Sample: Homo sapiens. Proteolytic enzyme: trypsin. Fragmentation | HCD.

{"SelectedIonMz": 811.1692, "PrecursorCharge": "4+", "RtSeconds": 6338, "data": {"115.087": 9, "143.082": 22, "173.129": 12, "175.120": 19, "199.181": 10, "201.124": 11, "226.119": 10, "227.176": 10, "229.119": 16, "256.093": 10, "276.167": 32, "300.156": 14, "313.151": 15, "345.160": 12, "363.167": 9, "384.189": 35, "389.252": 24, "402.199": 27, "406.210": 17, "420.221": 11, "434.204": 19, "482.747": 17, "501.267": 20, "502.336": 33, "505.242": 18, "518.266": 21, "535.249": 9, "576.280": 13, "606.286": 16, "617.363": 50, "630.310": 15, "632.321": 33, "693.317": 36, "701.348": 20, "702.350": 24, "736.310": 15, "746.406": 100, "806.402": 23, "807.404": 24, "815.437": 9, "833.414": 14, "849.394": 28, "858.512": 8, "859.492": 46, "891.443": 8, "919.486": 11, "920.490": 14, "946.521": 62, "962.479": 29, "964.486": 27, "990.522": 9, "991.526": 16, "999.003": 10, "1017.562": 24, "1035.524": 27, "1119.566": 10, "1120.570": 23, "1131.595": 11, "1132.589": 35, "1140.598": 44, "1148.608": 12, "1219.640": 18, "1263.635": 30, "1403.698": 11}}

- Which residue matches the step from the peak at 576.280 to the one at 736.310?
  A residue mass of 160.031, that of cysteine (C) with carbamidomethylation, matches the observed gap of 160.030.

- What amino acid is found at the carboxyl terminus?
  Arginine, i.e. R.

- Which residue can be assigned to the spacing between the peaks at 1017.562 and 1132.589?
  That is a gap of 115.027, so it matches aspartate (D) (residue mass 115.027).

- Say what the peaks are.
  175.120 (y1 +R) | 276.167 (y2 +T) | 389.252 (y3 +L) | 502.336 (y4 +L) | 617.363 (y5 +D) | 746.406 (y6 +E) | 859.492 (y7 +L) | 946.521 (y8 +S) | 1017.562 (y9 +A) | 1132.589 (y10 +D) | 1140.598 (y22++) | 143.082 (b2 +AA) | 434.204 (b5 +AGY) | 505.242 (b6 +A) | 576.280 (b7 +A) | 736.310 (b8 +C[Carbamidomethyl]) | 849.394 (b9 +L) | 962.479 (b10 +L) | 999.003 (b21++) | 990.522 (y18-H2O++) | 1131.595 (y22-H2O++) | 115.087 (a2) | 406.210 (a5) | 173.129 (int SL-CO) | 199.181 (int LL-CO) | 201.124 (int SL) | 226.119 (int PGA) | 227.176 (int LL) | 229.119 (int EV) | 300.156 (int VEA) | 345.160 (int AC[Carbamidomethyl]L) | 363.167 (int AAGY)

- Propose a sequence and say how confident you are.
  AAAGYAAC[Carbamidomethyl]LLPGAGARPEVEALDASLEDLLTR
Estimated probability: 99%

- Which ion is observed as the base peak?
  mz=746.406; ion=y6; description=the last 6 residues (EDLLTR), charge 1+

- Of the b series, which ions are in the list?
  b2, b5, b6, b7, b8, b9, b10 and b21.

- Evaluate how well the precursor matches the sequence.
  Calc. m/z 811.1685, error +0.9 ppm.

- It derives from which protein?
  Biogenesis of lysosome-related organelles complex 1 subunit 4 (BLOC1S4, Q9NUP1), residues 64 to 95.